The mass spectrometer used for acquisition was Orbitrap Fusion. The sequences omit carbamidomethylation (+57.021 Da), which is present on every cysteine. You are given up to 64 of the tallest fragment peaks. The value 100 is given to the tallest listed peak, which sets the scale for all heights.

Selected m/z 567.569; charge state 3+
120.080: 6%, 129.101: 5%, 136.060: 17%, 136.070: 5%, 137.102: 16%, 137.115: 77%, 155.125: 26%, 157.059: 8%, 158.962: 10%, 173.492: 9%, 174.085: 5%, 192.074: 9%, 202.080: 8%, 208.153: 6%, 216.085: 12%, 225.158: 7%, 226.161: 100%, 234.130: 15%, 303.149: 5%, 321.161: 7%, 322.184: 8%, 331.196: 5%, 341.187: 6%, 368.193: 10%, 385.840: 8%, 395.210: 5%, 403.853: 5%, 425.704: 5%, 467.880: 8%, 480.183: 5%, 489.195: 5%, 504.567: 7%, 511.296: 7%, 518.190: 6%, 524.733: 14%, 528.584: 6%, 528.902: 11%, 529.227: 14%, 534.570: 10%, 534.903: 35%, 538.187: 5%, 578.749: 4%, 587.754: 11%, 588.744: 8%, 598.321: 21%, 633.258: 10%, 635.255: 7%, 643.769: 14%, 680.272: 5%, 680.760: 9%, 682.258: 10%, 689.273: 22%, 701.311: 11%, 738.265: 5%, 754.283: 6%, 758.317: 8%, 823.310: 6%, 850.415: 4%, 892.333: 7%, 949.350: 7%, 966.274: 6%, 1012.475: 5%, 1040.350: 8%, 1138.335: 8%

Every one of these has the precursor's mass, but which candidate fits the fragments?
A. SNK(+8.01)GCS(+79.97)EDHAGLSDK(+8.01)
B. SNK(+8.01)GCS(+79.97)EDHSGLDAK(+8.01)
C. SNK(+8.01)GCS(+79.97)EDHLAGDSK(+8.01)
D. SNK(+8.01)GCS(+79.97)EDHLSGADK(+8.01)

The answer is B.

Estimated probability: 0.99
Ions assigned: 155.125 y_1, 226.161 y_2, 341.187 y_3, 511.296 y_5, 598.321 y_6, 368.193 y_7^2+, 850.415 y_8, 425.704 y_8^2+, 682.258 y_12^2+, 202.080 b_2, 395.210 b_4, 680.760 b_12^2+, 738.265 b_13^2+, 137.115 y_1-H2O, 208.153 y_2-H2O, 524.733 y_10-H3PO4^2+, 633.258 y_12-H3PO4^2+, 701.311 y_13-H3PO4^2+, 758.317 y_14-H3PO4^2+, 321.161 b_3-NH3, 689.273 b_13-H3PO4^2+, 174.085 a_2, 534.903 precursor-H3PO4^3+